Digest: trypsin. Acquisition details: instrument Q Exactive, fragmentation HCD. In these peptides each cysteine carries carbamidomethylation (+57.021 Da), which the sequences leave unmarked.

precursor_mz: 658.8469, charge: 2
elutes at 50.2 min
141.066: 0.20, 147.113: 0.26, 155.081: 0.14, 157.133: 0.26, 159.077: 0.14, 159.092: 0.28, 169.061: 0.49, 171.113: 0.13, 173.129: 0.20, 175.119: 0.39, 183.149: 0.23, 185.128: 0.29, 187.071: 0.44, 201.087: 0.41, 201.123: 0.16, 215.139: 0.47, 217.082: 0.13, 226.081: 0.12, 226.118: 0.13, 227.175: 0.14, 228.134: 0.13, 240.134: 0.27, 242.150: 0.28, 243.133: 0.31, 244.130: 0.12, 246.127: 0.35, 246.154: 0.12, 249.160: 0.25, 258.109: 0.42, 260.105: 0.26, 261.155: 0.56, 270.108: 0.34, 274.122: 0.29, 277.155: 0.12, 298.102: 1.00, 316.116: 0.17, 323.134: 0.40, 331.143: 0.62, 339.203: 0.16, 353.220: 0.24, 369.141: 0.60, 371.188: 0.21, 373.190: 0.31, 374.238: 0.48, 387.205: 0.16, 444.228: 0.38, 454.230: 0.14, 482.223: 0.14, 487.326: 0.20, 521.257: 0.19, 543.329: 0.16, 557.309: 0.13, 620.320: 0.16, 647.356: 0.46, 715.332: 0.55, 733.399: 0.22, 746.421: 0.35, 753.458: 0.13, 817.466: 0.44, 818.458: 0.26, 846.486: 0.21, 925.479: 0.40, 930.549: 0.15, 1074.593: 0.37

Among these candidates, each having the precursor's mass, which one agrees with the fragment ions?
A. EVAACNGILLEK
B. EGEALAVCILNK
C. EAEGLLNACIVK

(B)

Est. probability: 99%
Interpreted peaks:
* 147.113 = y1
* 261.155 = y2
* 374.238 = y3
* 487.326 = y4
* 647.356 = y5
* 746.421 = y6
* 817.466 = y7
* 930.549 = y8
* 187.071 = b2
* 316.116 = b3
* 244.130 = y2-NH3
* 557.309 = y10-NH3^2
* 169.061 = b2-H2O
* 298.102 = b3-H2O
* 369.141 = b4-H2O
* 482.223 = b5-H2O
* 159.077 = a2
* 258.109 = int(GEA)
* 331.143 = int(AVC)
* 373.190 = int(VCI)
* 387.205 = int(CIL)
* 444.228 = int(LAVC)